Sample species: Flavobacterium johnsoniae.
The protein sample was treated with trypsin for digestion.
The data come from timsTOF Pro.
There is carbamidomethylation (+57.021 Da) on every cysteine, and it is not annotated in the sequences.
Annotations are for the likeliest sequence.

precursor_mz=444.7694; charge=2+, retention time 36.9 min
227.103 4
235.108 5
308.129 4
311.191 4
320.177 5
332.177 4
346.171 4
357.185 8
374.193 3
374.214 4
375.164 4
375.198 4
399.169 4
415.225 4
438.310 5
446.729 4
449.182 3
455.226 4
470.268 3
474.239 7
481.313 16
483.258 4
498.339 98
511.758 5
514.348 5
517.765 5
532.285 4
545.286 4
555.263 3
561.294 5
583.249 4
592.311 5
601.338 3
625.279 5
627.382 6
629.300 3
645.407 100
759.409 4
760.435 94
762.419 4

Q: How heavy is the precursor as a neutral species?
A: 887.524 Da, i.e. (m/z − 1.00728) × 2.

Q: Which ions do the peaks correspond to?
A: {"227.10": "b2-17", "481.31": "y4-17", "498.34": "y4", "601.34": "b5", "645.41": "y5", "760.44": "y6"}

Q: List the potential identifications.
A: KDFPILR
Estimated confidence: confident
Also possible: none close